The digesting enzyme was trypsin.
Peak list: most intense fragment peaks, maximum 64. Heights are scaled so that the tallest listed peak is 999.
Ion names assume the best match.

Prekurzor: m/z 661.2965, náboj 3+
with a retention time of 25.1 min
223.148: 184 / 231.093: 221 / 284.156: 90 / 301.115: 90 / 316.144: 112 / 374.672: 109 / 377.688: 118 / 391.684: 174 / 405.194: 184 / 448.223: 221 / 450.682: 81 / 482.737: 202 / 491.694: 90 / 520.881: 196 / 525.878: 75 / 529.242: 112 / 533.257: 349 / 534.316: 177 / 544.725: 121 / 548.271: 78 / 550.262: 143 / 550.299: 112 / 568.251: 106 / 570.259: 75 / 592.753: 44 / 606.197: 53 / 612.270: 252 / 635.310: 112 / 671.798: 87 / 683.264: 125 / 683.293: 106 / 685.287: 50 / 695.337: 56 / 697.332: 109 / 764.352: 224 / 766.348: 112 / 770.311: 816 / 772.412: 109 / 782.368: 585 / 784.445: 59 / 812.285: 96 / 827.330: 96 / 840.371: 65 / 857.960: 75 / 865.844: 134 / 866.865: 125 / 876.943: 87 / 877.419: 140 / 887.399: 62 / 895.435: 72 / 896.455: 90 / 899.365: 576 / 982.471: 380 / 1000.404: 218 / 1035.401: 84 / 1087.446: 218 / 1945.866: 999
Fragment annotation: 405.194 is y3+ +EEK, 568.251 is y4+ +Y, 683.293 is y5+ +D, 770.311 is y6+ +S, 899.365 is y7+ +E, 1000.404 is y8+ +T, 1087.446 is y9+ +S, 695.337 is b6+, 782.368 is b7+ +S, 391.684 is b7++, 895.435 is b8+ +I, 448.223 is b8++, 982.471 is b9+ +S, 491.694 is y8-H2O++, 548.271 is b5-H2O+, 764.352 is b7-H2O+, 877.419 is b8-H2O+, 482.737 is b9-H2O++, 533.257 is b10-H2O++
Top candidate: IHVTDESISTESDYEEK (confident)
Precursor mass error: -6.2 ppm
Intensity explained: 49%
Bond coverage: 9 of 16
Stretches of unproven order: I1-E6, E15-K17